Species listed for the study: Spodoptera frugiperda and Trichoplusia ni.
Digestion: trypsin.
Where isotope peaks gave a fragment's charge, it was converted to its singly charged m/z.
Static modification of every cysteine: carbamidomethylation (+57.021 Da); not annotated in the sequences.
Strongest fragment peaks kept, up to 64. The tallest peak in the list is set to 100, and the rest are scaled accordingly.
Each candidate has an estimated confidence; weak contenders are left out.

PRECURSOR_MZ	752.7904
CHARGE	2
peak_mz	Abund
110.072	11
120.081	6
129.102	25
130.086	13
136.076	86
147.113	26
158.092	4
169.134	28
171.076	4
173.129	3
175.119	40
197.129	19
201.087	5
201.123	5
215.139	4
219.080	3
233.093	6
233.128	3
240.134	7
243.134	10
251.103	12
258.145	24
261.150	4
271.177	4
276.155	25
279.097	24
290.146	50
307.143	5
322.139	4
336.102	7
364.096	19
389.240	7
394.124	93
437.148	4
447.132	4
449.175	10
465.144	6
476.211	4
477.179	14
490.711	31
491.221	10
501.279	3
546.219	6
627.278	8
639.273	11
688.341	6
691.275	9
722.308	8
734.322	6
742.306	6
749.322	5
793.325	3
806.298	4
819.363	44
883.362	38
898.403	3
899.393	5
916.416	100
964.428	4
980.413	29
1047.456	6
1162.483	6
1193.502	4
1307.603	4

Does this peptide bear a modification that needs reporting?
Yes, this peptide carries oxidation on M7.

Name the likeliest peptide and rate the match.
YDDMPPM[Oxidation]YADDR
Assignment confidence: 99%
Alternatives: -

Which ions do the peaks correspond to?
136.076 = imm(Y), 158.092 = y1-NH3, 175.119 = y1, 251.103 = a2, 279.097 = b2, 290.146 = y2, 394.124 = b3, 476.211 = y4, 490.711 = y8²⁺, 639.273 = y5, 691.275 = internal PPM[Oxidation]YAD, 722.308 = y6-CH4SO, 819.363 = y7-CH4SO, 883.362 = y7, 916.416 = y8-CH4SO, 980.413 = y8, 1047.456 = y9-CH4SO, 1162.483 = y10-CH4SO

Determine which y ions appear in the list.
y1, y2, y4, y5, y7 and y8.

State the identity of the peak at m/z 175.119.
Ion y1 is the peak at m/z 175.119: the last residue (R), charge 1+.

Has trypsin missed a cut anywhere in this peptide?
It has none.

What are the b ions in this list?
b2 and b3.